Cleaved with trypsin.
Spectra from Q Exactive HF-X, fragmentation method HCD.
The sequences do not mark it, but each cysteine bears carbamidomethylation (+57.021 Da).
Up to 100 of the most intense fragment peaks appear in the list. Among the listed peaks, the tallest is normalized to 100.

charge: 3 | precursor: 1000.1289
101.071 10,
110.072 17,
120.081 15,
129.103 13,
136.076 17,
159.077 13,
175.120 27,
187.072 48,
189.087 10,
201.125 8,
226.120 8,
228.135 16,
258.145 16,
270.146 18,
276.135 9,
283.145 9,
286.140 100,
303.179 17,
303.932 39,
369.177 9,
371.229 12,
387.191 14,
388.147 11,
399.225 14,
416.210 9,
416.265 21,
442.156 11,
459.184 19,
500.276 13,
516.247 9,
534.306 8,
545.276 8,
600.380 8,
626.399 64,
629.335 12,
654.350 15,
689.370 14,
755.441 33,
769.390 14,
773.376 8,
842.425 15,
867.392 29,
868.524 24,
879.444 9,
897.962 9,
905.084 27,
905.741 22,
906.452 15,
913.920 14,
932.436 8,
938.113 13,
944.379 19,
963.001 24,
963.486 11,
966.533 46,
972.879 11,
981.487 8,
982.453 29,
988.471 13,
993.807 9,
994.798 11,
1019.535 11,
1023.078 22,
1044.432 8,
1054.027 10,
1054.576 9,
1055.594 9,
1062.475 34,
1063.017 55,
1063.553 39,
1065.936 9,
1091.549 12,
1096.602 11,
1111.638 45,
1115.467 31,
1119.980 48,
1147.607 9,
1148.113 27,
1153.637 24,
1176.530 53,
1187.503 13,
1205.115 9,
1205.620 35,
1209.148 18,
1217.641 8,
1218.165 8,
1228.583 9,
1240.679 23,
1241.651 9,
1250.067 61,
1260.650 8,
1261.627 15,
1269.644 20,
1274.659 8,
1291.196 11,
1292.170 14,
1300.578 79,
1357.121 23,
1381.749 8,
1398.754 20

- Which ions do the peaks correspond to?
  101.071,imm. Q
110.072,imm. H
120.081,imm. F
159.077,a2+
175.120,y1+
187.072,b2+
258.145,a3+
286.140,b3+
303.179,y2+
371.229,a4+
399.225,b4+
416.265,y3+
500.276,b5+
626.399,y5+
629.335,b6-H2O+
689.370,y11++
755.441,y6+
769.390,y12++
868.524,y7+
905.084,y21+++
913.920,y14++
938.113,y22+++
944.379,b15++
972.879,b16++
982.453,y15++
1062.475,y16++
1065.936,b17++
1111.638,y9+
1119.980,y17++
1176.530,y18++
1240.679,y10+
1250.067,y19++
1300.578,y20++
1357.121,y21++

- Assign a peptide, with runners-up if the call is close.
  - GEVLTFLDCHCECHEGWLEPLLQR 0.99